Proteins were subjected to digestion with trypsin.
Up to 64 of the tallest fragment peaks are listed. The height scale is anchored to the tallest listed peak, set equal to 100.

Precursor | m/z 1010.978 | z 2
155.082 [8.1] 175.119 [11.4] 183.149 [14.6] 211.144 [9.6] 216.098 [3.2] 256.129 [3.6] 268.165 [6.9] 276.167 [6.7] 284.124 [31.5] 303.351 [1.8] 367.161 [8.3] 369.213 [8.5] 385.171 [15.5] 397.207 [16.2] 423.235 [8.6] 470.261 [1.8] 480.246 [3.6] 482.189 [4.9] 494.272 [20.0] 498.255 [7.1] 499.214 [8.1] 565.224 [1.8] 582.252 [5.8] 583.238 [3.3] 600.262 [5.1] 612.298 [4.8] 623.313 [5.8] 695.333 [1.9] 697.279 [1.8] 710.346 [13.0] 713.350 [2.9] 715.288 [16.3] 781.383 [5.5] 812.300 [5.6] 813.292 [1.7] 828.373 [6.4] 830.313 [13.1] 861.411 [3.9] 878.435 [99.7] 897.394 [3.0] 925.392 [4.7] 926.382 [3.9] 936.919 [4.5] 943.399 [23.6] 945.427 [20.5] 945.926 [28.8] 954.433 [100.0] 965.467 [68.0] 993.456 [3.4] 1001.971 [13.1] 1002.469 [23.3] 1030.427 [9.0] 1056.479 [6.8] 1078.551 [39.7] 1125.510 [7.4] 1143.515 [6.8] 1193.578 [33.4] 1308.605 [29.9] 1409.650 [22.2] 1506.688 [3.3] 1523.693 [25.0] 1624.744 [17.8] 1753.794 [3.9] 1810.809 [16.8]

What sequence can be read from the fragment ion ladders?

Precursor record: m/z 1010.978 | charge 2+ | neutral mass 2019.941 Da.

The y ladder begins at 19.018 (water plus a proton) and is read from the C-terminus:
y1 175.119: +156.101 = R
y2 276.167: +101.048 = T
y3 423.235: +147.068 = F
y4 494.272: +71.037 = A
y5 623.313: +129.041 = E
y6 710.346: +87.033 = S
y7 781.383: +71.037 = A
y8 878.435: +97.052 = P
y9 965.467: +87.032 = S
y10 1078.551: +113.084 = L/I
y11 1193.578: +115.027 = D
y12 1308.605: +115.027 = D
y13 1409.650: +101.045 = T
y14 1523.693: +114.043 = N
y15 1624.744: +101.051 = T
y16 1753.794: +129.050 = E
y17 1810.809: +57.015 = G
From the last y ion up to MH+: 210.14 = possibly L/I + P

In the b series, reading runs from the N-terminus and begins at a proton (1.007):
b2 211.144: +210.137 = possibly L/I + P
b3 268.165: +57.021 = G
b4 397.207: +129.042 = E
b5 498.255: +101.048 = T
b6 612.298: +114.043 = N
b7 713.350: +101.052 = T
b8 828.373: +115.023 = D
b9 943.399: +115.026 = D
b10 1056.479: +113.080 = L/I
b11 1143.515: +87.036 = S

From these steps alone: [gap 210.137]GETNTDDLSPASEAFTR. Mass does not tell L from I, so L stands for either.

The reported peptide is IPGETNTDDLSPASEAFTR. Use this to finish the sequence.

210.137 = IP (calculated 210.137)
Its calculated mass is 2019.939 Da, and the precursor gives 2019.941.

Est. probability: 99%
Identified fragments: 954.433 y18(2+), 878.435 y8, 965.467 y9, 1078.551 y10, 1193.578 y11, 284.124 internal-PGE, 1308.605 y12, 945.926 y18-NH3(2+), 1523.693 y14, 943.399 b9, 1002.469 precursor-NH3(2+), 1409.650 y13, 945.427 y18-H2O(2+), 494.272 y4, 1624.744 y15, 1810.809 y17, 397.207 b4, 385.171 internal-PGET, 183.149 a2, 1001.971 precursor-H2O(2+), 710.346 y6, 175.119 y1, 211.144 b2, 423.235 y3, 369.213 a4, 499.214 internal-PGETN, 155.082 internal-PG, 1125.510 b11-H2O, 498.255 b5, 268.165 b3, 1056.479 b10, 1143.515 b11, 276.167 y2, 828.373 b8, 623.313 y5, 781.383 y7, 600.262 internal-PGETNT, 612.298 b6, 925.392 b9-H2O, 861.411 y8-NH3, 1753.794 y16, 480.246 b5-H2O, 256.129 internal-SPA, 216.098 internal-TN, 897.394 y17-NH3(2+), 713.350 b7, 695.333 b7-H2O, 470.261 a5